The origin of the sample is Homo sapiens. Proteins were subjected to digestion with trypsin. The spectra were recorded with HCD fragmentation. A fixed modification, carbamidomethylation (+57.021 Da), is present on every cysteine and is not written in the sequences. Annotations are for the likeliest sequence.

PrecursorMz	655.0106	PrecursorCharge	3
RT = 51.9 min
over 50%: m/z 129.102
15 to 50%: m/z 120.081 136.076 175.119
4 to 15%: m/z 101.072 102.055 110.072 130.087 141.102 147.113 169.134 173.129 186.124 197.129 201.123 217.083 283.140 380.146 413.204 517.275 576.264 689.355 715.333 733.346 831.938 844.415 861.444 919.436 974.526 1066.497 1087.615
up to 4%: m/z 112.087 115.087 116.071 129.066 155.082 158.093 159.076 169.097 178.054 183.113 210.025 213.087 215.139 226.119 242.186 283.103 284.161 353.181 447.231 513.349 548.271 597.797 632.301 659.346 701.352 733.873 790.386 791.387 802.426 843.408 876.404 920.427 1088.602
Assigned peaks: {"immonium Y": 136.076, "y1+": 175.119, "y7+": 861.444, "y6+": 733.346, "y8+": 974.526, "y4+": 517.275, "int PVSEYI": 689.355, "immonium E": 102.055, "int PVSE": 413.204, "y6-H2O+": 715.333, "int PVSEY": 576.264, "b3-H2O+": 283.140, "y14++": 831.938, "y7-NH3+": 844.415, "y9+": 1087.615, "int SEY": 380.146, "y1-NH3+": 158.093, "b8+": 876.404, "y5+": 632.301, "int PVS": 284.161, "y12++": 733.873, "immonium R-NH3": 112.087}
Hits:
1. DGKPVSEYIIKTDENVR [0.99]
Elemental formula: C85H139N23O30 | Calculated mass: 1962.0058 Da | Mass error: +2.1 ppm | Explained intensity: 34% | From protein: Biorientation of chromosomes in cell division protein 1-like 1 (BOD1L1, Q8NFC6) | Protein's organism: Homo sapiens | Order not fixed by the main ion series: D1-K3, P4-V5, S6-Y8, E14-V16